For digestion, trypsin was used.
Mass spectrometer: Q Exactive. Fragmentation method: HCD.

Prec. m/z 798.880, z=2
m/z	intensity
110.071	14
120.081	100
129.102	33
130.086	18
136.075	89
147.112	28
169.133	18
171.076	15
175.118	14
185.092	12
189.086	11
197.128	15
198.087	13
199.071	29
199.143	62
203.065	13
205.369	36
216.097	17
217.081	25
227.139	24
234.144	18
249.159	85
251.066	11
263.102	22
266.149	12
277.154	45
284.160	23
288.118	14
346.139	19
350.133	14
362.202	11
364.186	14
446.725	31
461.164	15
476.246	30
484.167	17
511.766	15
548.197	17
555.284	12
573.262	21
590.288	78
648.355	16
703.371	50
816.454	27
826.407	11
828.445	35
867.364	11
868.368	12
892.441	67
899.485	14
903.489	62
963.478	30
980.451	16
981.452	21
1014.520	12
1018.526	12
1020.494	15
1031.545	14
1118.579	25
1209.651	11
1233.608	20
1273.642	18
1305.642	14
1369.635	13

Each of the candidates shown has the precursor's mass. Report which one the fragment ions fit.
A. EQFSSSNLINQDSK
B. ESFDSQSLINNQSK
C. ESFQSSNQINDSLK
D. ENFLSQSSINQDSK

Answer: B

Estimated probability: 99%
Peak assignments:
- y1+, 147.112
- y2+, 234.144
- y3+, 362.202
- y4+, 476.246
- y5+, 590.288
- y6+, 703.371
- y7+, 816.454
- y8+, 903.489
- y9+, 1031.545
- y10+, 1118.579
- y11+, 1233.608
- b2+, 217.081
- y1-H2O+, 129.102
- y1-NH3+, 130.086
- y5-NH3+, 573.262
- y9-NH3+, 1014.520
- b2-H2O+, 199.071
- b3-H2O+, 346.139
- b4-H2O+, 461.164
- b5-H2O+, 548.197
- a2+, 189.086
- int. SFD, 350.133
- imm. F, 120.081
Probably mixed in: YLSPVSAEGAQGGTIAPM[+15.9949]TGTIEK, 3+, precursor 798.73. Ions: b2+ 277.154, b3+ 364.186, y6+ 648.355, y8+ 892.441, y9+ 963.478